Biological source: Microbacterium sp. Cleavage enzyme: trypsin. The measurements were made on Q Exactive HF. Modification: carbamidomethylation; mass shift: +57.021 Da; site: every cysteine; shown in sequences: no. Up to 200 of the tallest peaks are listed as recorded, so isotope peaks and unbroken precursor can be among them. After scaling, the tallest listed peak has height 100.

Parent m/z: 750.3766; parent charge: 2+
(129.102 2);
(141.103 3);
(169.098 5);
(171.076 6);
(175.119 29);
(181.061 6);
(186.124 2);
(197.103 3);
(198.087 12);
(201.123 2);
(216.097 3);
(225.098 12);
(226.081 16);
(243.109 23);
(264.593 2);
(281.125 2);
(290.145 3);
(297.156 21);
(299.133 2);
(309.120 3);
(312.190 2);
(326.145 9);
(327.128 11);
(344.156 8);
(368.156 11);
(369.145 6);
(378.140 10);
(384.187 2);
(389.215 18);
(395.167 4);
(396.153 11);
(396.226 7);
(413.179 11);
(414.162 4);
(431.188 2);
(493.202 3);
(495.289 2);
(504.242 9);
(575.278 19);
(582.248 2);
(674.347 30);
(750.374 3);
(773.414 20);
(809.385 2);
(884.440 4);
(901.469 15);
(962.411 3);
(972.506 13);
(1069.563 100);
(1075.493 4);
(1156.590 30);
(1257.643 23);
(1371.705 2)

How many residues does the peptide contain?
It contains 14 residues.

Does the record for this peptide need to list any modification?
Modifications to report: none.

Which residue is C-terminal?
Arginine (R).

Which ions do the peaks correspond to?
y10 1069.56, y6 674.35, y11 1156.59, y1 175.12, b2 243.11, y12 1257.64, internal PAQ 297.16, y7 773.41, y5 575.28, y3 389.22, b2-NH3 226.08, y8 901.47, y9 972.51, b2-H2O 225.10, internal NT-H2O 198.09, b4-H2O 413.18, b3-NH3 327.13, y4 504.24, b3-H2O 326.15, b3 344.16, internal PAQV 396.23, internal PA 169.10, y8-NH3 884.44, b4-NH3 414.16, parent(2+) 750.37, internal NT 216.10, internal PA-CO 141.10, y2 290.15, b4 431.19, b8-NH3 809.39, b6-NH3 582.25, internal SPAQ 384.19, internal PAQVV 495.29

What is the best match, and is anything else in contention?
QNTSPAQVVADVDR
Probability: 99%

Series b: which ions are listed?
b2, b3 and b4.

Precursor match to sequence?
Calc. m/z 750.3761, error +0.7 ppm.